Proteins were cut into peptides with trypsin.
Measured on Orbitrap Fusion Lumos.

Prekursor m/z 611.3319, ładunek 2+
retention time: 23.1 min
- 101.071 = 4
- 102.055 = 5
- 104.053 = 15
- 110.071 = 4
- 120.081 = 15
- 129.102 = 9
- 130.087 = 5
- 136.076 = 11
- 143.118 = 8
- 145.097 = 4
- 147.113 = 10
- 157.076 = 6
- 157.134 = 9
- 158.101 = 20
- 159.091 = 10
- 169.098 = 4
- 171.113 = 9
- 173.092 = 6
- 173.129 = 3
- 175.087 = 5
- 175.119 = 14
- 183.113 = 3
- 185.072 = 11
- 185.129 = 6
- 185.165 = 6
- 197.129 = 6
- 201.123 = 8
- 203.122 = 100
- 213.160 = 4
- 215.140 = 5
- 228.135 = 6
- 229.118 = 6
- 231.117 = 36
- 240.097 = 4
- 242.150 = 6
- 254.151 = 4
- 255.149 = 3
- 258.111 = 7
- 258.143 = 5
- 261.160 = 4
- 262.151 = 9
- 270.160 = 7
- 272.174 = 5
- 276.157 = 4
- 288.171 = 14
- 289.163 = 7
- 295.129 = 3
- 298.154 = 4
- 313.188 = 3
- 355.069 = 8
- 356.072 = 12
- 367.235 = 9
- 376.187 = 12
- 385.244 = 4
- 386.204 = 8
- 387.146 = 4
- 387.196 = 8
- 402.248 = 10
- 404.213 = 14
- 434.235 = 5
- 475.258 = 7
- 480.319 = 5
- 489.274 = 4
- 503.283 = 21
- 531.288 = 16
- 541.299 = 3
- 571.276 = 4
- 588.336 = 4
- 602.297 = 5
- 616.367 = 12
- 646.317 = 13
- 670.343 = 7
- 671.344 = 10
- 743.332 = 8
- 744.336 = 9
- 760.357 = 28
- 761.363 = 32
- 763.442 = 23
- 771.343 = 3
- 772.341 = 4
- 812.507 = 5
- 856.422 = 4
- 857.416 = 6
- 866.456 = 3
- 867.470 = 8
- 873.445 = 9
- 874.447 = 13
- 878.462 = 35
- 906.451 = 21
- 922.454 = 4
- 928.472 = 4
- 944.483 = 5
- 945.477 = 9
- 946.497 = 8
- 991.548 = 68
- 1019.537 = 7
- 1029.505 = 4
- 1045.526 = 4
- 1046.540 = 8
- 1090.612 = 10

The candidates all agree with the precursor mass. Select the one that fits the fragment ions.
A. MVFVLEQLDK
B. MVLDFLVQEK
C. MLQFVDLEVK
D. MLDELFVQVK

MVLDFLVQEK, candidate B.

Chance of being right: 99%
What each peak is: a2 203.122; y8 991.548; b2 231.117; y7 878.462; y6 763.442; y4 503.283; imm M 104.053; imm F 120.081; y3 404.213; internal LDF 376.187; y5 616.367; y1 147.113; y9 1090.612; y1-H2O 129.102; y3-H2O 386.204; b8 946.497; internal VLDF 475.258; y2-H2O 258.143; imm E 102.055; y1-NH3 130.087; imm Q 101.071; internal LDFL 489.274; y2 276.157
Probably mixed in: VAIQEEITALNDELNR [z=3] - b2 171.113; y1 175.119; y2 289.163; y3 402.248; y4 531.288; b5 541.299; y5 646.317; b6 670.343; y6 760.357; y7 873.445; y8 944.483; y9 1045.526